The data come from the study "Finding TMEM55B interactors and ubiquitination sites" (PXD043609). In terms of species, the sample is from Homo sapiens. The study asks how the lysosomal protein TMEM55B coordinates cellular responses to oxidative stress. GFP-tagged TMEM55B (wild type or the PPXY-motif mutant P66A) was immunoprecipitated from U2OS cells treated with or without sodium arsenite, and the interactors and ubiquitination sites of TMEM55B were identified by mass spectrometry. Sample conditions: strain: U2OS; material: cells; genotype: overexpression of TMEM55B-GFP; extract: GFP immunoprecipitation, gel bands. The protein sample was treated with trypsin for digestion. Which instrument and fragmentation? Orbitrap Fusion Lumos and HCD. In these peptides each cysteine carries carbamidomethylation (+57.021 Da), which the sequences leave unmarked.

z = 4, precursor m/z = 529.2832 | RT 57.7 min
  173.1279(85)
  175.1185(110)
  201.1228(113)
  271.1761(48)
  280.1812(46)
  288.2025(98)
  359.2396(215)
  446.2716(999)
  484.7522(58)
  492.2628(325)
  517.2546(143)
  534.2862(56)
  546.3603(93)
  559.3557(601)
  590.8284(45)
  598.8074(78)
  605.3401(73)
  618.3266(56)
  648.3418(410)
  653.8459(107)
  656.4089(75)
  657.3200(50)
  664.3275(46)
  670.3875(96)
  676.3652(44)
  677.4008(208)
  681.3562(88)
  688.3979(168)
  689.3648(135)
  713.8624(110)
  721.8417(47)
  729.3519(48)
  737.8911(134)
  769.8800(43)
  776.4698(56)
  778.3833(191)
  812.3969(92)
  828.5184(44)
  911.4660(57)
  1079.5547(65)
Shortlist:
- VTCRPPKEVIDMELSALR: 99%
Monoisotopic mass: 2113.1024 Da; Error: +0.6 ppm; Intensity explained: 65%; Protein's organism: Homo sapiens; Measured neutral mass: 2113.104 Da; Order taken from the database: V1-T2, C3-R4, P5-E8
Labelled peaks: [(175.1185, "y1"), (288.2025, "y2"), (359.2396, "y3"), (446.2716, "y4"), (559.3557, "y5"), (280.1812, "y5^2+"), (688.3979, "y6"), (201.1228, "b2"), (517.2546, "b4"), (484.7522, "b8^2+"), (534.2862, "b9^2+"), (590.8284, "b10^2+"), (648.3418, "b11^2+"), (713.8624, "b12^2+"), (778.3833, "b13^2+"), (271.1761, "y2-NH3"), (670.3875, "y6-H2O"), (173.1279, "a2")]